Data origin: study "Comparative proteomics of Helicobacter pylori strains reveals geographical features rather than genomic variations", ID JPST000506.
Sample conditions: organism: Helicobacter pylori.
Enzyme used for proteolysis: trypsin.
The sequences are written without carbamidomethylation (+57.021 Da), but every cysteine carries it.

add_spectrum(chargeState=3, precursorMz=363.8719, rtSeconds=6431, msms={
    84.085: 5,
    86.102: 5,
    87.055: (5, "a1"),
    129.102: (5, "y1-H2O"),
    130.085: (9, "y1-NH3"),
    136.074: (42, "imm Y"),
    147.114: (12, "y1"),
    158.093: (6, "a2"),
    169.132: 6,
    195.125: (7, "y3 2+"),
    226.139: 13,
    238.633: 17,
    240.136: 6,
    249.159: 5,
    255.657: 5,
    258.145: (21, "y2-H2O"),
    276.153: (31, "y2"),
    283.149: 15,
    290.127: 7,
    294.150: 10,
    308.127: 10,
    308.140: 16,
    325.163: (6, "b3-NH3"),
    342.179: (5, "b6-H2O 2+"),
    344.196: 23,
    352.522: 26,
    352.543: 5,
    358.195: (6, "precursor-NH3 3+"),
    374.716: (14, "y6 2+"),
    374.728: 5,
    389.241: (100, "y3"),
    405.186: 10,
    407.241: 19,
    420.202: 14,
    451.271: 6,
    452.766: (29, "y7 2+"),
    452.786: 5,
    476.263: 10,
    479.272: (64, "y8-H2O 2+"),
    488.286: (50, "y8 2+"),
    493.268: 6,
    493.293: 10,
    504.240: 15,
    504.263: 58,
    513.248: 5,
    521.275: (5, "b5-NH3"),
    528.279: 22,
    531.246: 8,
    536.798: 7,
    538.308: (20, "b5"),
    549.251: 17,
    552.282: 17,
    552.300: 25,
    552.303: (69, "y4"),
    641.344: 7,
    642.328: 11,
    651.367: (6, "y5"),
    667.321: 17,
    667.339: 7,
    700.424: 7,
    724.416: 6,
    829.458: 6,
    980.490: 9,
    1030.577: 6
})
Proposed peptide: NARPVYLEK - 99%
Chemical formula: C49H80N14O14 | Matched intensity: 50% | Backbone bonds with an ion: 8 of 8 | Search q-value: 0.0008 | Source protein: Superoxide dismutase [Fe] (sodB, P43312) | Protein positions: 168-176 | Species: Helicobacter pylori